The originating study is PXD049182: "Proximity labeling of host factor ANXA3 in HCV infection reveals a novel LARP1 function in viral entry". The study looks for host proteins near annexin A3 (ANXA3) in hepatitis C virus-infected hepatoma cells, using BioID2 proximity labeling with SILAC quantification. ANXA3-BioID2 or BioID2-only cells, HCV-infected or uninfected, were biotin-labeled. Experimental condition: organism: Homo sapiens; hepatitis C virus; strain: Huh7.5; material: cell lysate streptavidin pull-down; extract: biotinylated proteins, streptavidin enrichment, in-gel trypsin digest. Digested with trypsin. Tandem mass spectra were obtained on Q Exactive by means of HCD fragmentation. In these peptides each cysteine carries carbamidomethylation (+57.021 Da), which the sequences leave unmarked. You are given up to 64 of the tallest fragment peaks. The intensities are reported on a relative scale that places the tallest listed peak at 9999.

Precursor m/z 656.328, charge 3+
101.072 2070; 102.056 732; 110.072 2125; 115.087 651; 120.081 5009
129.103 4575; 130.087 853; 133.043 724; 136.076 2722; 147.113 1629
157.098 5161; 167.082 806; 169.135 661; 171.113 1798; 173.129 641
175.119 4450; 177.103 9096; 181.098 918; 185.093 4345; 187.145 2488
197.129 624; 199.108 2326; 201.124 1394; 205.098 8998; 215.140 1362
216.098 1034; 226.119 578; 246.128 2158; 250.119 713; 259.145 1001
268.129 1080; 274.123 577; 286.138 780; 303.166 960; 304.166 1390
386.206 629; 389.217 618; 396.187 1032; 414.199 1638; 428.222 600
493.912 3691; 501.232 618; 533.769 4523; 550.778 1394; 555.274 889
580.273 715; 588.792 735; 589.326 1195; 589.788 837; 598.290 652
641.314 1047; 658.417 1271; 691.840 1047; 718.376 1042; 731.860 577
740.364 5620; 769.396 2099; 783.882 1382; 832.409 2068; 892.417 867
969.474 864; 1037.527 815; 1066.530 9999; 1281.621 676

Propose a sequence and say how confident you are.
GFVPSPTSQPGGHESLVDR (high)

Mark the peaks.
175.119	y1+
389.217	y3+
589.326	y5+
718.376	y6+
428.222	y7++
969.474	y9+
1066.530	y10+
533.769	y10++
1281.621	y12+
641.314	y12++
691.840	y13++
740.364	y14++
783.882	y15++
832.409	y16++
555.274	y16+++
205.098	b2+
304.166	b3+
588.792	y11-H2O++
177.103	a2+
157.098	int PS-CO
167.082	int PS-H2O
169.135	int VP-CO
171.113	int PT-CO
173.129	int SL-CO
181.098	int PT-H2O
185.093	int PS
197.129	int VP
199.108	int PT
201.124	int SL
216.098	int SQ
226.119	int QP
414.199	int PTSQ
101.072	Imm-Q
102.056	Imm-E
110.072	Imm-H
120.081	Imm-F